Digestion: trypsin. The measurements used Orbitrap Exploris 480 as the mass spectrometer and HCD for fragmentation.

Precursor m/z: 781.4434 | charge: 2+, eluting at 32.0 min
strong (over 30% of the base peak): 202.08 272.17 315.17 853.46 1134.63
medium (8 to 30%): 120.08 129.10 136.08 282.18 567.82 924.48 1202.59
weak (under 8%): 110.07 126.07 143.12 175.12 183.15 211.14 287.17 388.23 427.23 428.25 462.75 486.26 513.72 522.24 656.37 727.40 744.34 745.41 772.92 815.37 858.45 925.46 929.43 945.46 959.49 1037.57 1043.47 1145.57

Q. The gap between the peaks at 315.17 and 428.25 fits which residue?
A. That is a gap of 113.08, so it matches leucine or isoleucine (L/I) (residue mass 113.08).

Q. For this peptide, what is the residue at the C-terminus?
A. The residue is arginine (R).

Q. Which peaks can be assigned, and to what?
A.
ion	m/z
y1	175.12
y4	388.23
y9	853.46
y9 2+	427.23
y10	924.48
y10 2+	462.75
y11	1037.57
y12	1134.63
y12 2+	567.82
b2	202.08
b3	315.17
b4	428.25
a3	287.17
p-NH3 2+	772.92
internal LP-CO	183.15
internal LP	211.14
internal PLA	282.18

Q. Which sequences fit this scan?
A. SNLLPLAPVGPDAAAR, very strong, 99%

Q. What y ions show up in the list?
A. y1, y4, y9, y10, y11 and y12.

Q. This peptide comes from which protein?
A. VOC domain-containing protein (C3Y92_11850, A0A4P6HLJ5, Solidesulfovibrio carbinolicus), residues 184 to 199.